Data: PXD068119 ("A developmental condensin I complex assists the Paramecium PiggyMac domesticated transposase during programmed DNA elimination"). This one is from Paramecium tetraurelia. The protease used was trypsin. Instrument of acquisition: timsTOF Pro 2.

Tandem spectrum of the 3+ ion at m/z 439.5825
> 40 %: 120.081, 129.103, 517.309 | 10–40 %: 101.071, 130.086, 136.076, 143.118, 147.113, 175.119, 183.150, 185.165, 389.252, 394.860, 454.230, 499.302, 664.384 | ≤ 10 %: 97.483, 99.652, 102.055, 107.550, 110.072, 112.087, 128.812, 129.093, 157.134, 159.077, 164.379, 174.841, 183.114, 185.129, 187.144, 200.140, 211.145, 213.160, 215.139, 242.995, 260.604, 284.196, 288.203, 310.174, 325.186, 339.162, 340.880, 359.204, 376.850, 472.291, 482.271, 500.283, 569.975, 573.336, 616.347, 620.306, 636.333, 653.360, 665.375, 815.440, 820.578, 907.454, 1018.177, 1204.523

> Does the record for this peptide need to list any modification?
No, none to report.

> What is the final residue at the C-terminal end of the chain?
Residue: arginine (R).

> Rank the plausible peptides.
{"AKPINEFQTIR": 0.98}

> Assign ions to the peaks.
101.071 Q immonium, 102.055 E immonium, 112.087 R-NH3 immonium, 120.081 F immonium, 175.119 y1, 183.114 b2-NH3, 183.150 internal PI-CO, 187.144 internal TI-CO, 200.140 b2, 211.145 internal PI, 215.139 internal TI, 288.203 y2, 325.186 internal PIN, 389.252 y3, 454.230 y7²⁺, 499.302 y4-H2O, 500.283 y4-NH3, 517.309 y4, 636.333 b6-NH3, 653.360 b6, 664.384 y5, 907.454 y7